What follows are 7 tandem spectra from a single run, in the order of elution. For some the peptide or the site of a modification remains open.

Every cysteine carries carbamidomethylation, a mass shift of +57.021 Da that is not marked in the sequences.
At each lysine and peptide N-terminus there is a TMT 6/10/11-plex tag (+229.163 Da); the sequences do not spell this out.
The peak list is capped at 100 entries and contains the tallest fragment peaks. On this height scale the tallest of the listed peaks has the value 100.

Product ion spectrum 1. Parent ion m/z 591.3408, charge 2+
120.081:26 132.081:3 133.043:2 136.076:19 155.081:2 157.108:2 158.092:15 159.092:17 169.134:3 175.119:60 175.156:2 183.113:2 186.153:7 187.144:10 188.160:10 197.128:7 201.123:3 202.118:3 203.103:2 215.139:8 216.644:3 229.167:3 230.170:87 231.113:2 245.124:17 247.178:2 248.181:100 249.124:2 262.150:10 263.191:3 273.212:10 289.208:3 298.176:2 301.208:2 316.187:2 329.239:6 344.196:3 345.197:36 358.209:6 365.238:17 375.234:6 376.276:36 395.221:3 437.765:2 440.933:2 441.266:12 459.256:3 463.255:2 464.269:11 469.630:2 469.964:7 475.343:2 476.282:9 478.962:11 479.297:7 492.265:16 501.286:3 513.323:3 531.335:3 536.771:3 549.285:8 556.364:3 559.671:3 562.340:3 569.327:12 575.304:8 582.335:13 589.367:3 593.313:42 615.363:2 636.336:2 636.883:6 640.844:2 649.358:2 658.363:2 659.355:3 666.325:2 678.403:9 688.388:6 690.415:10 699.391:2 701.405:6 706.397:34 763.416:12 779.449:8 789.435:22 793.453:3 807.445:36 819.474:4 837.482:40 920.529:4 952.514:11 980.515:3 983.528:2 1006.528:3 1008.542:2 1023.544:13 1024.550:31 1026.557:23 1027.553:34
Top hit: DFTLTISR
Confidence: 99%
Also possible: none close
Calculated mass: 1180.6655 Da | Measured neutral mass: 1180.667 Da
Interpreted peaks: 120.081 is imm. F; 157.108 is y1-H2O; 158.092 is y1-NH3; 175.119 is y1; 230.170 is tag ion; 245.124 is y2-NH3; 262.150 is y2; 298.176 is internal-TLT-H2O; 316.187 is internal-TLT; 345.197 is b1; 358.209 is y3-NH3; 375.234 is y3; 459.256 is y4-NH3; 463.255 is internal-FTLT; 464.269 is a2; 476.282 is y4; 492.265 is b2; 575.304 is b3-H2O; 582.335 is p-H2O++; 589.367 is y5; 593.313 is b3; 678.403 is a4; 688.388 is b4-H2O; 690.415 is y6; 706.397 is b4; 779.449 is a5; 789.435 is b5-H2O; 807.445 is b5; 819.474 is y7-H2O; 837.482 is y7; 920.529 is b6

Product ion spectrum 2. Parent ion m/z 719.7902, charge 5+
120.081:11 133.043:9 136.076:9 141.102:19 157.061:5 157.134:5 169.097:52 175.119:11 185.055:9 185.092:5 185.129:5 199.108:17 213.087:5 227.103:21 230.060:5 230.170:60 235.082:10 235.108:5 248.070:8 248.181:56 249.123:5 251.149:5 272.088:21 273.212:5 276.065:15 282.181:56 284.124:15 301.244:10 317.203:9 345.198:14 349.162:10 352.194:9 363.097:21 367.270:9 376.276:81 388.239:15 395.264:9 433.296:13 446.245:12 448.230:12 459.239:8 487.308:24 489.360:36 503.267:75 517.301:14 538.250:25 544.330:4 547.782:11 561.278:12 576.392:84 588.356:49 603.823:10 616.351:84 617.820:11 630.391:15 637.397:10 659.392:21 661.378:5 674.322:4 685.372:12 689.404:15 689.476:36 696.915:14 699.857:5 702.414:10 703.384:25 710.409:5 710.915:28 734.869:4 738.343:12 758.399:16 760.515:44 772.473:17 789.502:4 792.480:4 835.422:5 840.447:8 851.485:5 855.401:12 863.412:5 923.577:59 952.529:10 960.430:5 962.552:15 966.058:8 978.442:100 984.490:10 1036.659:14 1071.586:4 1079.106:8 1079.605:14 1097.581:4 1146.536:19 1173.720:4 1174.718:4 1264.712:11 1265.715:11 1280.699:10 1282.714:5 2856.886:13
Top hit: DTGISCDPALLPEPNHVM(+15.99)LNHLYALSIK with an M+2 precursor
Confidence: 60%
Also possible: DTGISCDPALLPEP(+15.99)NHVMLNHLYALSIK with an M+2 precursor, probability 10%; DTGISCDPALLP(+15.99)EPNHVMLNHLYALSIK with an M+2 precursor, probability 10%
The peaks do not settle the modification site.
Measured neutral mass: 3593.915 Da (M+2 peak)
Interpreted peaks for the first candidate: 133.043 is imm. C(cam); 136.076 is imm. Y; 141.102 is internal-PA-CO; 157.134 is internal-AL-CO; 169.097 is internal-PA; 185.092 is internal-DP-CO; 185.129 is internal-AL; 199.108 is internal-PE-CO; 213.087 is internal-DP; 227.103 is internal-PE; 230.060 is internal-SC-H2O; 230.170 is tag ion; 235.108 is internal-YA; 248.070 is internal-SC; 251.149 is internal-HL; 276.065 is internal-CD; 282.181 is internal-PAL; 284.124 is internal-DPA; 317.203 is a1; 345.198 is b1; 349.162 is internal-PNH; 363.097 is internal-SCD; 376.276 is y1; 395.264 is internal-PALL; 446.245 is b2; 448.230 is internal-PNHV; 489.360 is y2; 503.267 is b3; 576.392 is y3; 588.356 is a4; 616.351 is b4; 674.322 is internal-PEPNHV; 685.372 is b5-H2O; 689.476 is y4; 703.384 is b5; 760.515 is y5; 835.422 is a6; 863.412 is b6; 923.577 is y6; 960.430 is b7-H2O; 978.442 is b7; 1036.659 is y7; 1146.536 is b9; 1173.720 is y8; 1174.718 is y8 M+1

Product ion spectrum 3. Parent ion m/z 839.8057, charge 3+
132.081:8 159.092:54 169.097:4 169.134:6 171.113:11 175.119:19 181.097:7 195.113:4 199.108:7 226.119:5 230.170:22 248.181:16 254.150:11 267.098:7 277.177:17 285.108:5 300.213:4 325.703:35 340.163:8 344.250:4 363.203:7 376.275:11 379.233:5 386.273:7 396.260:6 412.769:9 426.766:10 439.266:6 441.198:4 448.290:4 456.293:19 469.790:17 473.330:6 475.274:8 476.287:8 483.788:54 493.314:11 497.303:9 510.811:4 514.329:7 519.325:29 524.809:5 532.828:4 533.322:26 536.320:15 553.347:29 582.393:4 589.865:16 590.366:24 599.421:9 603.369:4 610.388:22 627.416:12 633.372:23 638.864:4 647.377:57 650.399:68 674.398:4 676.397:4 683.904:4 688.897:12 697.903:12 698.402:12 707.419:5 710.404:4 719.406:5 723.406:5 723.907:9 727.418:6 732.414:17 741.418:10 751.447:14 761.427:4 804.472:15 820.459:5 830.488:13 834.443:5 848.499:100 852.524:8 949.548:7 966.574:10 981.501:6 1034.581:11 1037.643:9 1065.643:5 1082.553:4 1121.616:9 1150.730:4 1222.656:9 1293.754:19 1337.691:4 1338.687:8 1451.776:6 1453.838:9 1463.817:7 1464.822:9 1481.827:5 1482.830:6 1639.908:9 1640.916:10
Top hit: RQLPQNVLDTSWPTPPPALR with an M+2 precursor
Confidence: 99%
Also possible: none close
Calculated mass: 2514.3910 Da | Protein: Unconventional myosin-Ic (MYO1C, O00159) | Measured neutral mass: 2516.395 Da (M+2 peak)
Interpreted peaks: 159.092 is imm. W; 169.097 is internal-PA; 171.113 is internal-PT-CO; 175.119 is y1; 181.097 is internal-PT-H2O; 195.113 is internal-PP; 199.108 is internal-PT; 226.119 is internal-PQ; 230.170 is tag ion; 277.177 is y5++; 325.703 is y6++; 340.163 is internal-PQN; 363.203 is internal-PPPA; 379.233 is internal-PPAL; 386.273 is b1; 426.766 is b5++; 439.266 is y4-NH3; 456.293 is y4; 475.274 is b6-NH3++; 476.287 is internal-PPPAL; 483.788 is b6++; 497.303 is b2-NH3; 514.329 is b2; 524.809 is b7-NH3++; 533.322 is b7++; 536.320 is y5-NH3; 553.347 is y5; 589.865 is b8++; 590.366 is b8++ M+1; 599.421 is a3; 610.388 is b3-NH3; 627.416 is b3; 633.372 is y6-NH3; 638.864 is b9-NH3++; 647.377 is b9++; 650.399 is y6; 688.897 is b10-H2O++; 697.903 is b10++; 698.402 is b10++ M+1; 732.414 is b11-H2O++; 741.418 is b11++; 751.447 is y7; 830.488 is y8-H2O; 848.499 is y8; 852.524 is b5; 949.548 is b6-NH3; 966.574 is b6; 1034.581 is y9; 1037.643 is a7; 1065.643 is b7; 1121.616 is y10; 1222.656 is y11; 1293.754 is b9; 1337.691 is y12; 1338.687 is y12 M+1; 1453.838 is a11; 1463.817 is b11-H2O; 1464.822 is b11-H2O M+1; 1481.827 is b11; 1482.830 is b11 M+1

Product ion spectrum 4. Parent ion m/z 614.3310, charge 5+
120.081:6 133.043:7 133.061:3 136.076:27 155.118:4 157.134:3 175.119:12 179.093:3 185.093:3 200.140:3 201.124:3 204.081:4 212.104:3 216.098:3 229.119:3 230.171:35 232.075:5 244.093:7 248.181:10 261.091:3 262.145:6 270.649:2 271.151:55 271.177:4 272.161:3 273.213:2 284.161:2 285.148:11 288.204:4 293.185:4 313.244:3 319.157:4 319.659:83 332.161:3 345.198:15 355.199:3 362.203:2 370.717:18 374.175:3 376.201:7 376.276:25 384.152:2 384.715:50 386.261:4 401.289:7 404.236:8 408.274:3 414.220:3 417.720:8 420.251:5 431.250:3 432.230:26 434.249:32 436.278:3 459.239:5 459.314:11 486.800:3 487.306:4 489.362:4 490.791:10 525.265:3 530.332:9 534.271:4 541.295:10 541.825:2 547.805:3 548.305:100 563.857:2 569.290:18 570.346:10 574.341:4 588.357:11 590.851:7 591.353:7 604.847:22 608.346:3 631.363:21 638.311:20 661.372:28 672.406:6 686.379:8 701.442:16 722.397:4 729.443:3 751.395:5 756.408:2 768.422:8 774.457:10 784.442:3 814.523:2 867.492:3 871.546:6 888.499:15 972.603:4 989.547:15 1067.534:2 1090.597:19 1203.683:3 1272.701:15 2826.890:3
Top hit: AATTGHVIDIYACALDQTGLLEM(+15.99)K with an M+2 precursor
Confidence: 90%
Also possible: none close
Calculated mass: 3064.5979 Da | Protein: Protein transport protein Sec23A (SEC23A, Q15436) | Measured neutral mass: 3066.619 Da (M+2 peak)
Interpreted peaks: 133.043 is imm. C(cam); 136.076 is imm. Y; 230.171 is tag ion; 272.161 is internal-TGL; 273.213 is a1; 376.276 is y1; 384.715 is b6++; 431.250 is y5-NH3++; 434.249 is b7++; 459.314 is y2-CH4SO; 490.791 is b8++; 548.305 is b9++; 574.341 is b4; 588.357 is y3-CH4SO; 604.847 is b10++; 631.363 is b5; 686.379 is b11++; 701.442 is y4-CH4SO; 768.422 is b6; 814.523 is y5-CH4SO; 867.492 is b7; 871.546 is y6-CH4SO

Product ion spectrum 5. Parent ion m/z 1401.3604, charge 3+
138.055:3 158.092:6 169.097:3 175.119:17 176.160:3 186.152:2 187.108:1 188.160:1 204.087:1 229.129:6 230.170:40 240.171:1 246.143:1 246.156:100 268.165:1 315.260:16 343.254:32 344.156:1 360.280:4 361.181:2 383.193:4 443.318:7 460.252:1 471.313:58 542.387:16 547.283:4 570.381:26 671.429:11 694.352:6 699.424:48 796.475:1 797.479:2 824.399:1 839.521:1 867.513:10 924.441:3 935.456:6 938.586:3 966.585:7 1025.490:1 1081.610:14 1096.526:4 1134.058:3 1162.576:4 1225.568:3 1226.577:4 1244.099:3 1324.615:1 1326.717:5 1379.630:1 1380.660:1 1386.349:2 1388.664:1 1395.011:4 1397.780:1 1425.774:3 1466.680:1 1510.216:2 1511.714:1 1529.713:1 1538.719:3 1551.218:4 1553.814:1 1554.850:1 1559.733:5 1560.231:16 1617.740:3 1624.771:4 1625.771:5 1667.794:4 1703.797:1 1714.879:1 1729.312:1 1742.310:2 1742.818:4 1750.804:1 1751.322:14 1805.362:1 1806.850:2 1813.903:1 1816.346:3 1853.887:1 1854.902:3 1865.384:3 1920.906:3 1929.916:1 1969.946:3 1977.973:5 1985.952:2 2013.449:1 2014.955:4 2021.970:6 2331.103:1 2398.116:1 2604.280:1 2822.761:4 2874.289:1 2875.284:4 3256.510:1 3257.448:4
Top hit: LQVEPAVDTSGVQCYGPGIEGQ(+0.98)GVFREATTEFSVDAR with an M+2 precursor
Confidence: 45%
Also possible: LQVEPAVDTSGVQCYGPGIEGQGVFREATTEFSVDAR with an M+3 precursor, probability 25%; LQVEPAVDTSGVQ(+0.98)CYGPGIEGQGVFREATTEFSVDAR with an M+2 precursor, probability 15%
The extra dalton could be deamidation or an isotope peak.
Protein: Filamin-A (FLNA, P21333) | Measured neutral mass: 4201.059 Da (M+2 peak)
Interpreted peaks for the first candidate: 158.092 is y1-NH3; 169.097 is internal-PA; 175.119 is y1; 187.108 is internal-SV; 229.129 is y2-NH3; 230.170 is tag ion; 246.156 is y2; 268.165 is internal-PAV; 315.260 is a1; 343.254 is b1; 344.156 is y3-NH3; 361.181 is y3; 383.193 is internal-PAVD; 443.318 is a2; 460.252 is y4; 471.313 is b2; 542.387 is a3; 547.283 is y5; 570.381 is b3; 671.429 is a4; 694.352 is y6; 699.424 is b4; 796.475 is b5; 797.479 is b5 M+1; 839.521 is a6; 867.513 is b6; 924.441 is y8; 938.586 is a7; 966.585 is b7; 1025.490 is y9; 1081.610 is b8; 1096.526 is y10; 1134.058 is y21++; 1162.576 is y22++; 1225.568 is y11; 1226.577 is y11 M+1; 1244.099 is y23++; 1326.717 is b11; 1379.630 is y25-NH3++; 1395.011 is p-NH3+++; 1397.780 is a12; 1425.774 is b12; 1511.714 is y13-NH3; 1551.218 is y29-H2O++; 1553.814 is b13; 1560.231 is y29++; 1617.740 is y30++; 1667.794 is y15-NH3; 1742.310 is y33-H2O++; 1742.818 is y33-NH3++; 1751.322 is y33++; 1806.850 is y34-H2O++; 1853.887 is y17-NH3; 1854.902 is y17-NH3 M+1; 1865.384 is y35++; 1920.906 is y36-NH3++; 1977.973 is b35++; 2013.449 is b36++

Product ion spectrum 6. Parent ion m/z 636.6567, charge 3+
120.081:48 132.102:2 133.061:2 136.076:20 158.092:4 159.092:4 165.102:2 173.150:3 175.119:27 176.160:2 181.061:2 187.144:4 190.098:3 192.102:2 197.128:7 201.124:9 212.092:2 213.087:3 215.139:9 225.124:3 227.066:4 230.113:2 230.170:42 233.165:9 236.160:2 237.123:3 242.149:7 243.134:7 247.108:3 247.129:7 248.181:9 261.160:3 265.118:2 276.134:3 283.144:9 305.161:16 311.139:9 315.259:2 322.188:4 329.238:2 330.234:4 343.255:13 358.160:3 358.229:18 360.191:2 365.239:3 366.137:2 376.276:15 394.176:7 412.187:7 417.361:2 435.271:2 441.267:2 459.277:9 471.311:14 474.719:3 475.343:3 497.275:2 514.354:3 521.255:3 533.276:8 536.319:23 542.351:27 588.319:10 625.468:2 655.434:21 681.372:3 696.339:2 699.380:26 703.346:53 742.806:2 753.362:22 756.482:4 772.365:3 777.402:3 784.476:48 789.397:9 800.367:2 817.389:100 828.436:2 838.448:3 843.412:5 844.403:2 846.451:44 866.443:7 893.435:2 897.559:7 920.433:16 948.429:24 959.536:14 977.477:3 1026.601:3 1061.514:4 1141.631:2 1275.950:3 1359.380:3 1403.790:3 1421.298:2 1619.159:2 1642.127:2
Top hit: QTEDNMLFYTIFR with an M+1 precursor
Confidence: 99%
Also possible: none close
Calculated mass: 1905.9498 Da | Protein: Regulator of MON1-CCZ1 complex (RMC1, Q96DM3) | Measured neutral mass: 1906.948 Da (M+1 peak)
Interpreted peaks: 120.081 is imm. F; 136.076 is imm. Y; 158.092 is y1-NH3; 175.119 is y1; 187.144 is internal-TI-CO; 197.128 is internal-TI-H2O; 215.139 is internal-TI; 230.170 is tag ion; 233.165 is internal-LF-CO; 237.123 is internal-YT-CO; 247.108 is internal-YT-H2O; 261.160 is internal-LF; 265.118 is internal-YT; 283.144 is internal-FY-CO; 305.161 is y2-NH3; 311.139 is internal-FY; 322.188 is y2; 330.234 is a1; 358.229 is b1; 394.176 is internal-FYT-H2O; 412.187 is internal-FYT; 435.271 is y3; 441.267 is b2-H2O; 459.277 is b2; 536.319 is y4; 588.319 is b3; 681.372 is y5-H2O; 699.380 is y5; 703.346 is b4; 789.397 is a5; 800.367 is b5-NH3; 817.389 is b5; 828.436 is y6-H2O; 846.451 is y6; 920.433 is a6; 948.429 is b6; 959.536 is y7; 1061.514 is b7

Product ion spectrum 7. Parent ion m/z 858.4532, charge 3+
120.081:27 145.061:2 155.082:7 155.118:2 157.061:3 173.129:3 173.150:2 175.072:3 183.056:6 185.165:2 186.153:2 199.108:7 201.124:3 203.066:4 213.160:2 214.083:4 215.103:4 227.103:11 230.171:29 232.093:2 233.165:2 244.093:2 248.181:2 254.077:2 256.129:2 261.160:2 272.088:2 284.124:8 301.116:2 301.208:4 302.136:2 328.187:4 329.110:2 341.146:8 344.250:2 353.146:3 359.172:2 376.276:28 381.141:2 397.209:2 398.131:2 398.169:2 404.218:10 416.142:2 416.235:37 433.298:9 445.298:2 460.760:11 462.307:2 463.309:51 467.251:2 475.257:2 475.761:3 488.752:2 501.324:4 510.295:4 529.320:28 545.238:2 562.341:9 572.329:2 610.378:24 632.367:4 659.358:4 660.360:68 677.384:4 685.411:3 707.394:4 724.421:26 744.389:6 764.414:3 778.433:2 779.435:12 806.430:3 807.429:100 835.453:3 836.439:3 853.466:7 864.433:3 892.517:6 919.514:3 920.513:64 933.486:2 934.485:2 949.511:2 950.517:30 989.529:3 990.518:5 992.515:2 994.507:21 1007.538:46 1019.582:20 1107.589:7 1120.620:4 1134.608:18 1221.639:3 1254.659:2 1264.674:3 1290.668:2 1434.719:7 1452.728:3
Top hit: ADIMFLVDSSGSIGPENFSK with an M+1 precursor
Confidence: 99%
Also possible: none close
Calculated mass: 2571.3296 Da | Protein: Collagen alpha-6(VI) chain (COL6A6, A6NMZ7) | Measured neutral mass: 2572.338 Da (M+1 peak)
Interpreted peaks: 120.081 is imm. F; 145.061 is internal-SG; 155.082 is internal-GP; 157.061 is internal-SS-H2O; 173.129 is internal-SI-CO; 175.072 is internal-SS; 185.165 is internal-LV-CO; 199.108 is internal-PE-CO; 201.124 is internal-SI; 203.066 is internal-DS; 213.160 is internal-LV; 214.083 is internal-SSG-H2O; 215.103 is internal-VD; 227.103 is internal-PE; 230.171 is tag ion; 232.093 is internal-SSG; 233.165 is internal-FL-CO; 244.093 is internal-EN; 261.160 is internal-FL; 284.124 is internal-GPE; 301.208 is b1; 302.136 is internal-VDS; 328.187 is internal-LVD; 341.146 is internal-PEN; 376.276 is y1; 397.209 is internal-IGPE; 398.169 is internal-GPEN; 416.235 is b2; 445.298 is y2-H2O; 463.309 is y2; 467.251 is y6-NH3++; 475.257 is internal-FLVD; 475.761 is y6++; 501.324 is a3; 529.320 is b3; 610.378 is y3; 632.367 is a4; 660.360 is b4; 707.394 is y4-NH3; 724.421 is y4; 779.435 is a5; 807.429 is b5; 835.453 is y5-H2O; 836.439 is y5-NH3; 853.466 is y5; 892.517 is a6; 920.513 is b6; 933.486 is y6-NH3; 934.485 is y6-NH3 M+1; 950.517 is y6; 989.529 is y7-H2O; 990.518 is y7-NH3; 1007.538 is y7; 1019.582 is b7; 1120.620 is y8; 1134.608 is b8; 1221.639 is b9; 1264.674 is y10; 1290.668 is b10-H2O; 1434.719 is b12-H2O; 1452.728 is b12

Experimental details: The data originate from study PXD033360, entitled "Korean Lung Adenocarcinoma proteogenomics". Taxonomy: Homo sapiens. Conditions of this sample: material: lung tissue; clinical group: never-smoker lung adenocarcinoma without EGFR or ALK alteration; extract: tryptic peptides, high-pH reversed-phase fraction, global proteome; fraction: 4. Protease: trypsin. Instrument: Q Exactive; fragmentation: HCD.